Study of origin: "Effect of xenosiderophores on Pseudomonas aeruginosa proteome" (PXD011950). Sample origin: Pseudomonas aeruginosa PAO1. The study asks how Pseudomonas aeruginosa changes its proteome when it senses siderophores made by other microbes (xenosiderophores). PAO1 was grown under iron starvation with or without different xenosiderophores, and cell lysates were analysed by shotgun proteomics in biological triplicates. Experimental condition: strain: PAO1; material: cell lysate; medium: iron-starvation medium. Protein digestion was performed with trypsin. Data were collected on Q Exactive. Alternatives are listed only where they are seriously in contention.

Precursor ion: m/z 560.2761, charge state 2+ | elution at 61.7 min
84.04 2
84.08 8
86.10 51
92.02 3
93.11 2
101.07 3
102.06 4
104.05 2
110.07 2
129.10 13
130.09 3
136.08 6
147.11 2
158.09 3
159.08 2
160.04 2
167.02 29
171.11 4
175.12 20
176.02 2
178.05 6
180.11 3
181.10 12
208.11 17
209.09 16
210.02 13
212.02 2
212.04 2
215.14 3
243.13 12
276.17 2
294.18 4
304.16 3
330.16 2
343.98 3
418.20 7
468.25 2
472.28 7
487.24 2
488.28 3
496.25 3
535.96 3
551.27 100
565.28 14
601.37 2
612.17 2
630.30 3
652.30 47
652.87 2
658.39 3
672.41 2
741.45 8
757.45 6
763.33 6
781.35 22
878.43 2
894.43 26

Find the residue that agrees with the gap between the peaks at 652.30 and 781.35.
The spacing comes out at 129.05. That corresponds to glutamate (E), residue mass 129.04.

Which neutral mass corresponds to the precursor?
From (m/z − 1.00728) × 2 we get 1118.538 Da.

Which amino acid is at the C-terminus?
R, arginine.

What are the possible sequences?
QPLESFNER - 99%

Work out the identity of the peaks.
m/z 84.04: immonium E-18
m/z 86.10: immonium L/I
m/z 101.07: a(1)
m/z 102.06: immonium E
m/z 158.09: y(1)-17
m/z 175.12: y(1)
m/z 208.11: b(2)-18
m/z 209.09: b(2)-17
m/z 215.14: int. LE-28
m/z 243.13: int. LE
m/z 304.16: y(2)
m/z 330.16: int. LES
m/z 418.20: y(3)
m/z 468.25: b(4)
m/z 487.24: y(8)-18^2
m/z 496.25: y(8)^2
m/z 551.27: p-18^2
m/z 565.28: y(4)
m/z 652.30: y(5)
m/z 763.33: y(6)-18
m/z 781.35: y(6)
m/z 894.43: y(7)